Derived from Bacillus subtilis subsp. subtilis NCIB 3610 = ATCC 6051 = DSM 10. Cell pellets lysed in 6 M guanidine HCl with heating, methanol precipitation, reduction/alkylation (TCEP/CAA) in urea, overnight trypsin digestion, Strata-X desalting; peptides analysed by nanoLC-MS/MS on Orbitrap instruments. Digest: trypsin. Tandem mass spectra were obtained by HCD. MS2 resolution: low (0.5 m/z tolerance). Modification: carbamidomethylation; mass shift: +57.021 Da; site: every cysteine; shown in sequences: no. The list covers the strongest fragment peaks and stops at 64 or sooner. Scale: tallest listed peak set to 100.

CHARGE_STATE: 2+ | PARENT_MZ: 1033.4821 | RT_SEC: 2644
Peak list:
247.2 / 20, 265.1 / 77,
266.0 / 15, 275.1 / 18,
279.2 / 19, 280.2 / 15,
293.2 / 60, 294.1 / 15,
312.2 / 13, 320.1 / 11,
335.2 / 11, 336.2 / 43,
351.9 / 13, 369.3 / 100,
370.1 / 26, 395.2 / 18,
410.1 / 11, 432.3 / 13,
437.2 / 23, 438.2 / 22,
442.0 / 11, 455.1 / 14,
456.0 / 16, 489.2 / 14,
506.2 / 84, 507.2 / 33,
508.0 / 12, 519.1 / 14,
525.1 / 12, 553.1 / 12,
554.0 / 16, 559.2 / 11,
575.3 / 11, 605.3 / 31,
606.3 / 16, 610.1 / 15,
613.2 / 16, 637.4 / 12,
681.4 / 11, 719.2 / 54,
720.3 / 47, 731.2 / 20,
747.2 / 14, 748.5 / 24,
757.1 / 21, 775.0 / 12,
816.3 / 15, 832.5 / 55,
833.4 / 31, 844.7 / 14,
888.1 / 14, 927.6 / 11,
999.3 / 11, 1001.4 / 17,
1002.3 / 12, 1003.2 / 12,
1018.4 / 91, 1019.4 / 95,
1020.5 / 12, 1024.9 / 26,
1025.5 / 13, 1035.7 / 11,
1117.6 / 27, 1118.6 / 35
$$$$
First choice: EYYDGFSSVWLNVHGHR (99%)
Chemical formula: C95H128N26O27; Intensity explained: 53%; Bonds covered: 11 of 16; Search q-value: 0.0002; Taxon: Bacillus subtilis
Fragment assignments:
y2	312.2
y3	369.3
y4	506.2
y5	605.3
y6	719.2
y7	832.5
y8	1018.4
y9	1117.6
y13 2+	748.5
b2	293.2
b3	456.0
y4-NH3	489.2
y8-NH3	1001.4
b2-H2O	275.1
b4-H2O	553.1
b5-H2O	610.1
a2	265.1
a6	747.2
y3 iso1	370.1
y4 iso1	507.2
y5 iso1	606.3
y7 iso1	833.4
y8-NH3 iso1	1002.3